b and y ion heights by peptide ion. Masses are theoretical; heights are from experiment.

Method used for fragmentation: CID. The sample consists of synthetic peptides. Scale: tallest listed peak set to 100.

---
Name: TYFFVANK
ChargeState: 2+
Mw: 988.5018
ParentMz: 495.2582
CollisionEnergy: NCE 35
productMz: [261.156, 265.118, 332.193, 363.203, 412.187, 431.261, 559.255, 578.330, 658.324, 725.398, 729.361]
rel_int: [2, 33, 4, 2, 8, 5, 2, 16, 4, 100, 2]
assignment: ["y2", "b2", "y3", "y6++", "b3", "y4", "b4", "y5", "b5", "y6", "b6"]

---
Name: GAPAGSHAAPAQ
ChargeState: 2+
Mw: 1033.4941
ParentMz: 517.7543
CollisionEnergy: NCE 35
productMz: [147.076, 218.114, 297.156, 297.653, 315.166, 386.203, 441.209, 444.720, 453.725, 457.241, 489.244, 649.305, 681.331, 720.342, 738.353, 817.395, 888.432]
rel_int: [1, 3, 2, 2, 72, 2, 2, 4, 69, 6, 1, 2, 2, 100, 4, 1, 9]
assignment: ["y1", "y2", "b4", "y6++", "y3", "y4", "b6", "b11++", "y10++", "y5", "y11++", "b8", "y7", "b9", "y8", "b10", "b11"]

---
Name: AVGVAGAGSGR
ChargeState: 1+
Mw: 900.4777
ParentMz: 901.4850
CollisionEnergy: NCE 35
productMz: [319.172, 327.203, 376.194, 447.231, 455.261, 504.252, 526.298, 575.290, 670.352, 674.358, 727.373, 731.379, 830.448]
rel_int: [17, 20, 43, 56, 83, 83, 78, 94, 20, 89, 44, 100, 67]
assignment: ["y3", "b4", "y4", "y5", "b6", "y6", "b7", "y7", "b9", "y8", "b10", "y9", "y10"]